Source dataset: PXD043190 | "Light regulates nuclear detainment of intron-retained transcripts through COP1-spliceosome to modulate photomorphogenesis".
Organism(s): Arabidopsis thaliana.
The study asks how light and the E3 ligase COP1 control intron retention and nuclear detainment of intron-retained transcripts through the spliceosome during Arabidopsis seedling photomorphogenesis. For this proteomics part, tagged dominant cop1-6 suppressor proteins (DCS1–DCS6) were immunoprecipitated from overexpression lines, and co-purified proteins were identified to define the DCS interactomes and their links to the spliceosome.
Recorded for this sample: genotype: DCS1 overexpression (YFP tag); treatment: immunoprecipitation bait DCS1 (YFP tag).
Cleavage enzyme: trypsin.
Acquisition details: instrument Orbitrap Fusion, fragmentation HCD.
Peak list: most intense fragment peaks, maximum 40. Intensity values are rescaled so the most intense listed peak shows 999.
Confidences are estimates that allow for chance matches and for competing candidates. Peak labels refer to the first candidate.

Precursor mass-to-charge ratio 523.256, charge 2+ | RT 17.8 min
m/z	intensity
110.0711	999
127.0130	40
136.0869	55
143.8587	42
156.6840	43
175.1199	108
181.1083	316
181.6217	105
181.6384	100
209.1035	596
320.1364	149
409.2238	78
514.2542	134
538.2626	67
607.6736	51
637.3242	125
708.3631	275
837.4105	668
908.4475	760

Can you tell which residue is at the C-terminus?
It is arginine (R).

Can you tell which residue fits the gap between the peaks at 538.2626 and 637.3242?
A residue mass of 99.0684, that of valine (V), matches the observed gap of 99.0616.

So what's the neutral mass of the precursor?
1044.497 Da = 2 × (m/z − 1.00728).

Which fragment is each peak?
175.12 -> y1 +R; 409.22 -> y3 +AY; 538.26 -> y4 +E; 637.32 -> y5 +V; 708.36 -> y6 +A; 837.41 -> y7 +E; 908.45 -> y8 +A; 209.10 -> b2 +HA; 320.14 -> b3-H2O; 181.11 -> a2; 514.25 -> precursor-H2O(2+); 110.07 -> immonium H

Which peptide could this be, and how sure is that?
HAEAVEAYR
ID confidence: 99%

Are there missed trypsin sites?
It has none.

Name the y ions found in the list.
y1, y3, y4, y5, y6, y7 and y8.